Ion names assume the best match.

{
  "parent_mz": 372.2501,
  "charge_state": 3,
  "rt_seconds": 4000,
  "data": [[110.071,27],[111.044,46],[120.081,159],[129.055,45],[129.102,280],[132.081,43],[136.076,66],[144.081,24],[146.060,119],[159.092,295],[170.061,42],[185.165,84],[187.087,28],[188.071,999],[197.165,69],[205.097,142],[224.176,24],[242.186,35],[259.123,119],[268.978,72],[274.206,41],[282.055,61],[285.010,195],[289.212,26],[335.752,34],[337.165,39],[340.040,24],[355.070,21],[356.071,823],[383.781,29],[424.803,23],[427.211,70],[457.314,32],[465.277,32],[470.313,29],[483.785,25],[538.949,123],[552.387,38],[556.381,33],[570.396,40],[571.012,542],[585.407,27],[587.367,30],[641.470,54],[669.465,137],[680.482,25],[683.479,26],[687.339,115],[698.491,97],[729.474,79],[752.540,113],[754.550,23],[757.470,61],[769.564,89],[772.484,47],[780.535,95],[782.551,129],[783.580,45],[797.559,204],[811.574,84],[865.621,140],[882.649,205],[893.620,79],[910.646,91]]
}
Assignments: 159.092 W immonium, 187.087 y1-H2O, 205.097 y1, 224.176 b2-H2O, 242.186 b2, 457.314 b4, 585.407 b5, 680.482 b6-H2O, 698.491 b6, 769.564 a7, 780.535 b7-NH3, 797.559 b7, 882.649 a8, 893.620 b8-NH3, 910.646 b8
Peptide call: KLKSKLVLW, secure, 99%
Error: +1.0 ppm; Intensity explained: 21%; Source protein: Estradiol 17-beta-dehydrogenase 11 (HSD17B11, Q8NBQ5); Residues whose order the peaks leave open: K1-L2, K3-S4

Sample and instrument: Sample species: Homo sapiens. These peptides were analyzed without prior protease digestion. Acquisition was done on Orbitrap Ascend.